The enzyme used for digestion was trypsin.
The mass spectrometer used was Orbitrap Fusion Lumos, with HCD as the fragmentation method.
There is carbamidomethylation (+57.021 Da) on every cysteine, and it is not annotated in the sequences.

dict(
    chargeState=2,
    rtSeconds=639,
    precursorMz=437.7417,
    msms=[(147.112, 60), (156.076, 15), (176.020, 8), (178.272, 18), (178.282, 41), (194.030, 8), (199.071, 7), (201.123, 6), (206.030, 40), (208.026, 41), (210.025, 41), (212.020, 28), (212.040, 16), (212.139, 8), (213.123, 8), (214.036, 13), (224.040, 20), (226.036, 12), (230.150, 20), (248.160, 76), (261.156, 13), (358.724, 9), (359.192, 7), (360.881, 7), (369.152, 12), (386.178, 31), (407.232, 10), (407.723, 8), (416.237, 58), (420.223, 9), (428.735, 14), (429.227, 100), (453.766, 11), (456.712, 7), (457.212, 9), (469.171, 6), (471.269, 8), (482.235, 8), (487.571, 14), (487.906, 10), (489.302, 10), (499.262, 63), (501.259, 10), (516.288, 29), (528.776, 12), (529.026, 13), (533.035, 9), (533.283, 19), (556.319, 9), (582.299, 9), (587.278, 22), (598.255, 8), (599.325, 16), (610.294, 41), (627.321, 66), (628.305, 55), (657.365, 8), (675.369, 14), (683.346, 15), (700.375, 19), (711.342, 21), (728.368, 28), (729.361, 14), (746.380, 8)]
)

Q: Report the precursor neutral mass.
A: 873.469 Da, which is the difference m/z − 1.00728 multiplied by 2.

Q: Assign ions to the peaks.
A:
ion	m/z
y1 +K	147.112
y2 +T	248.160
y4 +LQ	489.302
y6 +GE	675.369
b3 +(carb)-RGE	386.178
b4 +L	499.262
b5 +Q	627.321
b6 +T	728.368
y2-H2O	230.150
y3-NH3	359.192
b3-NH3	369.152
b4-NH3	482.235
b5-NH3	610.294
b6-NH3	711.342
a4	471.269
a5	599.325
a6	700.375
parent-H2O²⁺	428.735
parent-NH3²⁺	429.227

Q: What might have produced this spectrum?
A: (carb)-RGELQTK, 0.90

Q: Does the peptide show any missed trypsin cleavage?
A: Yes; the enzyme missed 1, after R1.

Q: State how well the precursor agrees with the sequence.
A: Calculation gives m/z 437.7407, hence an error of +2.3 ppm.